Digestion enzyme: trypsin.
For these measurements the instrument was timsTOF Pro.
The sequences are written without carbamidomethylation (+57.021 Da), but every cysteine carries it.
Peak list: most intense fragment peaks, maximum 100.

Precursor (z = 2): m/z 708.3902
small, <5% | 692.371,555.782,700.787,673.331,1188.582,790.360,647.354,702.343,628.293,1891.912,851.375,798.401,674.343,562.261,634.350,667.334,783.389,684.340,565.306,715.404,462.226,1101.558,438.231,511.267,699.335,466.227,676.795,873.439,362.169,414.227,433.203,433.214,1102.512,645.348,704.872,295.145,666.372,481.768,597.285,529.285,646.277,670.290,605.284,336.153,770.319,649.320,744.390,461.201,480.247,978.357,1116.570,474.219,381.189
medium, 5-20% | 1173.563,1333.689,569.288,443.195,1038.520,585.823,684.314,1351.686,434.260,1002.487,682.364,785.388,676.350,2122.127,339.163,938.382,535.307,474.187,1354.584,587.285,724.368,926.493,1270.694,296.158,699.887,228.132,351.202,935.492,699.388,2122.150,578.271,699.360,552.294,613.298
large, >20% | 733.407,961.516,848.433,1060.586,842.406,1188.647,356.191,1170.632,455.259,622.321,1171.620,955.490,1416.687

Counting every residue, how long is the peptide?
It has 13 residues.

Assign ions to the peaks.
{"434.260": "y4", "535.307": "y5", "733.407": "y7", "848.433": "y8", "961.516": "y9", "1060.586": "y10", "1188.647": "y11", "228.132": "b2", "356.191": "b3", "455.259": "b4", "1170.632": "y11-18", "1171.620": "y11-17", "585.823": "y11-18^2", "339.163": "b3-17", "438.231": "b4-17", "699.388": "precursor-18^2", "474.219": "internal PTTSS", "699.887": "precursor-18^2 13C"}

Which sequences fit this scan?
NLQVIDPTTSSLK
Est. probability: 99%
Also possible: -
Further peaks fit a co-eluting peptide: ELAM(ox)LGYGTMVSK [z=2] - y6 622.321, y7 785.388, y8 842.406, y9 955.490, y11 1173.563